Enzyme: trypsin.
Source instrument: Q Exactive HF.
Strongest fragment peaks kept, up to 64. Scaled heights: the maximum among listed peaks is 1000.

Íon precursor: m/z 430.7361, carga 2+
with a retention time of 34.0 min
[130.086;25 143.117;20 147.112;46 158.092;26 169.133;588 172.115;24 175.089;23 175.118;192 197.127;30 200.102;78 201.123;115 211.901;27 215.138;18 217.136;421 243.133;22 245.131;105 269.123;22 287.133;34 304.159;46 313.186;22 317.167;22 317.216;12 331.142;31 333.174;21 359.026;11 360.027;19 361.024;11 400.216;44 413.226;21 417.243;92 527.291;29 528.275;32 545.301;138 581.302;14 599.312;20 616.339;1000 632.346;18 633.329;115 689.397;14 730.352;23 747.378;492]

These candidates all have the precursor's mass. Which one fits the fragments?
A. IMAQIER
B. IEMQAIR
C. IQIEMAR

Candidate A.

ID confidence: 0.99
Ions assigned:
158.09,y1-NH3
175.12,y1
200.10,int(AQ)
215.14,int(IE-CO)
217.14,a2
243.13,int(IE)
245.13,b2
287.13,y2-NH3
304.16,y2
313.19,int(AQI)
331.14,int(MAQ)
400.22,y3-NH3
417.24,y3
527.29,y4-H2O
528.28,y4-NH3
545.30,y4
599.31,y5-NH3
616.34,y5
730.35,y6-NH3
747.38,y6